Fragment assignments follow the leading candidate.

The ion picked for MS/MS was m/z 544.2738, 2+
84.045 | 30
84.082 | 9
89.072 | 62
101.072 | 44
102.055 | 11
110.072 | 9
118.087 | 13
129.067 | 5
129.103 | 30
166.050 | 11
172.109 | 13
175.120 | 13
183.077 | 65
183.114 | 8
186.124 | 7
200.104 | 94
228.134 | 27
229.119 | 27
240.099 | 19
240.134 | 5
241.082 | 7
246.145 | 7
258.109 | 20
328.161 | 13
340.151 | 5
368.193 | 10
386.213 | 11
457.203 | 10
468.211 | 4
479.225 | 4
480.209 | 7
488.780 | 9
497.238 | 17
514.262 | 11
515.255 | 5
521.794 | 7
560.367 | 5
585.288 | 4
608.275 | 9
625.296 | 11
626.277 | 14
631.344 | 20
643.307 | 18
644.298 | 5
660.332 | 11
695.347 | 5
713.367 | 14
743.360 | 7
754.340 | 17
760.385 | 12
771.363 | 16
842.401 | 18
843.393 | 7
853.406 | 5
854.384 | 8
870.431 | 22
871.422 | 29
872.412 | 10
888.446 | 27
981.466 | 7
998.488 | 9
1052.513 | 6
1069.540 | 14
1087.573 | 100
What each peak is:
* 118.087 = y1
* 246.145 = y2
* 631.344 = y5
* 760.385 = y6
* 888.446 = y7
* 200.104 = b2
* 328.161 = b3
* 457.203 = b4
* 713.367 = b6
* 842.401 = b7
* 228.134 = y2-H2O
* 229.119 = y2-NH3
* 743.360 = y6-NH3
* 870.431 = y7-H2O
* 871.422 = y7-NH3
* 998.488 = y8-H2O
* 183.077 = b2-NH3
* 695.347 = b6-H2O
* 172.109 = a2
* 514.262 = QQEK internal
* 84.045 = imm. E-H2O
* 84.082 = imm. K-NH3
* 101.072 = imm. Q
* 102.055 = imm. E
Top candidate: AQQEKQEQV (very strong)
Chemical formula: C44H74N14O18 | Precursor error: +2.3 ppm | Explained intensity: 50% | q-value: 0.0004 | Observed mass: 1086.533 Da | Residues whose order the peaks leave open: A1-Q2, K5-Q6

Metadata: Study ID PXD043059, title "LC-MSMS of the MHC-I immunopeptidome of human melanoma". The sample comes from Homo sapiens. Recorded for this sample: extract: MHC class I immunoprecipitated peptides. No enzymatic digestion preceded the measurement of these peptides. For these measurements the instrument was orbitrap.